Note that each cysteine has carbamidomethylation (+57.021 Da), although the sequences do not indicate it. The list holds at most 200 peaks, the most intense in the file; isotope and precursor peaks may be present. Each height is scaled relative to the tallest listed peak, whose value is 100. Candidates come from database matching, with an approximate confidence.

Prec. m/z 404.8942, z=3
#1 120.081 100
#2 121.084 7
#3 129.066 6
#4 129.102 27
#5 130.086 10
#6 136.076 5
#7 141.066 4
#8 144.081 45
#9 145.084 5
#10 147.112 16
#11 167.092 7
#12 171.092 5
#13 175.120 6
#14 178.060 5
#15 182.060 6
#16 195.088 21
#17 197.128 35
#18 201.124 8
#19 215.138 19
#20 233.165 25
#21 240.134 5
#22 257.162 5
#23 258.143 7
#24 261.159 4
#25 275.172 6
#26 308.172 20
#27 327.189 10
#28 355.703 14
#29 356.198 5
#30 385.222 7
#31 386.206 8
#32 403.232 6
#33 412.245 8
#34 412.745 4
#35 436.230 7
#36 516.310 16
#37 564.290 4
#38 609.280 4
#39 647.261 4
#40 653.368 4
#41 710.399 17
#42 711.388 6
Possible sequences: {"ELFLGHIQQK": "99%"}
Molecular formula: C56H89N15O15
Error: -4.5 ppm
Cleavages seen: 7 of 9
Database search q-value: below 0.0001
Annotation:
147.11  y1+ +K
275.17  y2+ +Q
403.23  y3+ +Q
516.31  y4+ +I
653.37  y5+ +H
327.19  y5++
710.40  y6+ +G
355.70  y6++
412.25  y7++ +L
129.10  y1-H2O+
130.09  y1-NH3+
257.16  y2-H2O+
258.14  y2-NH3+
385.22  y3-H2O+
386.21  y3-NH3+
215.14  a2+
167.09  GH-CO internal
195.09  GH internal
233.17  LF-CO internal
261.16  LF internal
308.17  LGH internal
436.23  GHIQ internal
120.08  F immonium
121.08  F immonium isotope
412.75  y7++ isotope

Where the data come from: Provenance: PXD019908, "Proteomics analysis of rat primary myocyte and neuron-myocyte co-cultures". The analysed material came from Rattus norvegicus. The proteins underwent trypsin digestion. Recorded on Q Exactive.